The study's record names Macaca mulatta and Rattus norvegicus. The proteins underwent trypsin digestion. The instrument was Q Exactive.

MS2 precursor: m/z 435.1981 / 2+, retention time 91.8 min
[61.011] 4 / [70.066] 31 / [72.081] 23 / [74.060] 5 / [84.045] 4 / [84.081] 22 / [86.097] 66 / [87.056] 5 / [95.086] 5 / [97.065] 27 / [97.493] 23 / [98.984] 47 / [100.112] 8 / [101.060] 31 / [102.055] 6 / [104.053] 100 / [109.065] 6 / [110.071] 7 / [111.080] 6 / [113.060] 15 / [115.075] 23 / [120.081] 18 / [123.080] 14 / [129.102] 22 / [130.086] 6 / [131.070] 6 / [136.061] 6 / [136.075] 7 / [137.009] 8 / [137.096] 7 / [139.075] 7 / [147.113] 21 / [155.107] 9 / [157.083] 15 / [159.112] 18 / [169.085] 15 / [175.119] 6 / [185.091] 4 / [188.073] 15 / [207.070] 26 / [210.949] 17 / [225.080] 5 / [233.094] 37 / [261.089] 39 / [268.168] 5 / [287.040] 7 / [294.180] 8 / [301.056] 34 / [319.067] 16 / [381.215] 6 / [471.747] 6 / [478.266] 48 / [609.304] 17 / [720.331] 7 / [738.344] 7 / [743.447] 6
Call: MEMPSFK
Match confidence: very high
Theoretical neutral mass: 868.3823 Da
Precursor error: -0.7 ppm
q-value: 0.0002
Order not fixed by the main ion series: none
Peak annotations: 70.066 (immonium P), 84.045 (immonium E-H2O), 84.081 (immonium K-NH3), 102.055 (immonium E), 104.053 (immonium M), 120.081 (immonium F), 129.102 (y1-H2O+), 130.086 (y1-NH3+), 147.113 (y1+), 233.094 (a2+), 261.089 (b2+), 294.180 (y2+), 381.215 (y3+), 478.266 (y4+), 609.304 (y5+), 720.331 (y6-H2O+), 738.344 (y6+)